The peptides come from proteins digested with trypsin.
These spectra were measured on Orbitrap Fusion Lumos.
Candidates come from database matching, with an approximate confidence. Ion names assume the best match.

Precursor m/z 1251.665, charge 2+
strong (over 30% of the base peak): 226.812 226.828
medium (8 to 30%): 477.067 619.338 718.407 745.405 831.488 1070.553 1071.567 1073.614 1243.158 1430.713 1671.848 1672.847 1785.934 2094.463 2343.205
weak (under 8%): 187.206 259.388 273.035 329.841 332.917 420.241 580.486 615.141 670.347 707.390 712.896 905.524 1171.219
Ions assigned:
619.338 → b3
831.488 → b5
718.407 → b4
1073.614 → b7
1672.847 → y14 isotope
1671.848 → y14
1243.158 → parent-NH3^2+
1070.553 → y9
420.241 → b1
Suggested sequence: [TMTpro]-DQAVLIEPFDTVTVQGFYR - fairly high
Modified residues: a TMTpro tag on the N-terminus
Calculated mass: 2501.3127 Da
Intensity explained: 27%
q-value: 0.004
Residues the ladder does not order: Q2-A3, I6-E7, P8-D10, T11-R19